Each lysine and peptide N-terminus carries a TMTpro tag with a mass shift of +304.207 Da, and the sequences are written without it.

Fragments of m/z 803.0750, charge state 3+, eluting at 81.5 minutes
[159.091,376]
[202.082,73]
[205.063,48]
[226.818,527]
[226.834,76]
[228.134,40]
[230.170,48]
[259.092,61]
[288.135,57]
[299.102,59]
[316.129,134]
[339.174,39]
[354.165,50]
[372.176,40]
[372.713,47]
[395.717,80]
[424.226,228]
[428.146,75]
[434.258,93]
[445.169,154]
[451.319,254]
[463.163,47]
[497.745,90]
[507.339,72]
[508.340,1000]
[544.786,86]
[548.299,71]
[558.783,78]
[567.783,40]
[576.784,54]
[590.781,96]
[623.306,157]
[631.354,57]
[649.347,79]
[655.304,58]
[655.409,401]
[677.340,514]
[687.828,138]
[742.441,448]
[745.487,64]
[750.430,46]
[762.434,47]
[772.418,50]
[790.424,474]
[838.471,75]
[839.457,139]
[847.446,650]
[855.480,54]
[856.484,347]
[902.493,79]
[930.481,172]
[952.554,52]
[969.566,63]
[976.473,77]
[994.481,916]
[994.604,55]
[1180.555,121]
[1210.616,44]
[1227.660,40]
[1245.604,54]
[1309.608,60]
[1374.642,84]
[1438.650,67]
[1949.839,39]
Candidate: ENELGM[Oxidation]WEELNSFGK
Chance of being right: 99%
Backbone bonds with an ion: 14 of 14
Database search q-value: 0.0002
Species: Bdellovibrio bacteriovorus
Order taken from the database: none
Peak assignments: 508.34: y2 | 994.48: b6 | 847.45: b5 | 677.34: b3 | 790.42: b4 | 742.44: y4 | 655.41: y3 | 159.09: imm W | 856.48: y5 | 451.32: y1 | 930.48: b6-CH4SO | 445.17: int. WEE | 839.46: y5-NH3 | 316.13: int. WE | 1180.56: b7 | 434.26: b1 | 1374.64: b9-CH4SO | 649.35: a3 | 976.47: b6-H2O | 838.47: y5-H2O | 202.08: int. NS | 548.30: b2 | 1438.65: b9 | 969.57: y6 | 259.09: int. EE | 1309.61: b8 | 288.14: int. WE-CO | 1245.60: b8-CH4SO | 772.42: b4-H2O | 354.17: int. EEL-H2O | 205.06: int. GM[Oxidation] | 463.16: int. M[Oxidation]WE | 762.43: a4 | 1210.62: y8-NH3 | 1227.66: y8 | 372.18: int. EEL | 228.13: int. LN

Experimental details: The sample derives from Bdellovibrio bacteriovorus HD100. Experimental condition: strain: HD100 and K-12 MG1655; material: cell pellet; genotype: wild type; medium: Ca/HEPES buffer. Enzyme: trypsin. Instrument used: Orbitrap Fusion Lumos.